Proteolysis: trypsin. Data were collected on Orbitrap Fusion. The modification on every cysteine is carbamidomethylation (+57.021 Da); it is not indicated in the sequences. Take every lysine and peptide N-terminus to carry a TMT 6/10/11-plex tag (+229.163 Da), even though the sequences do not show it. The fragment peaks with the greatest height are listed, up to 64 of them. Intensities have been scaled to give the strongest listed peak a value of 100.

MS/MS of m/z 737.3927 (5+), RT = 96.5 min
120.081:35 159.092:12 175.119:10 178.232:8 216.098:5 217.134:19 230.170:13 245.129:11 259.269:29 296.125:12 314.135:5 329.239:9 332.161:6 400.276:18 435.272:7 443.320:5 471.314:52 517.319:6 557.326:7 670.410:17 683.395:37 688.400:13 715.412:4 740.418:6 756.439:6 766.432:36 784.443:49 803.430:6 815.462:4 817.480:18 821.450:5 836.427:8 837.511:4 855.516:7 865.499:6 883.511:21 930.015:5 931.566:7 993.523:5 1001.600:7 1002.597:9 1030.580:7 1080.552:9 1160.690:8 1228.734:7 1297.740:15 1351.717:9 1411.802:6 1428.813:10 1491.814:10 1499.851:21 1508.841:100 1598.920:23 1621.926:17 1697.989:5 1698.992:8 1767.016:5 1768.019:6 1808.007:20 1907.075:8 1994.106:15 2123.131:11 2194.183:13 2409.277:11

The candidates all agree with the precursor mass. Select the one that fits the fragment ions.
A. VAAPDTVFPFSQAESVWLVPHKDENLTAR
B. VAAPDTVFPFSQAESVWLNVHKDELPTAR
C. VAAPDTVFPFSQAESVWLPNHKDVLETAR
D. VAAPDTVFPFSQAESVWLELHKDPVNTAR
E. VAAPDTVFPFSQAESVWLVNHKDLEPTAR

The answer is C. b and y ions matched: 16 for A, 16 for B, 20 for C, 16 for D and 16 for E.

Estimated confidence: 0.90
Ions assigned: 175.119 y1, 688.400 y6, 803.430 y7, 1160.690 y8, 1297.740 y9, 1508.841 y11, 1621.926 y12, 1808.007 y13, 1907.075 y14, 1994.106 y15, 2123.131 y16, 2194.183 y17, 2409.277 y19, 329.239 b1, 400.276 b2, 471.314 b3, 683.395 b5, 784.443 b6, 883.511 b7, 1030.580 b8, 1491.814 y11-NH3, 766.432 b6-H2O, 865.499 b7-H2O, 443.320 a3, 855.516 a7, 216.098 internal-SQ, 217.134 internal-FP-CO, 245.129 internal-FP, 296.125 internal-PDT-H2O, 314.135 internal-PDT, 332.161 internal-PFS, 821.450 internal-PNHKD, 120.081 F immonium, 159.092 W immonium, 230.170 whole tag
Likely co-fragmented peptide: AQAGLFLAM(+15.99)QYPSEISGVTNADFLR [z=4] - 435.272 y3, 557.326 b4, 670.410 b5, 817.480 b6, 836.427 y7, 1001.600 b8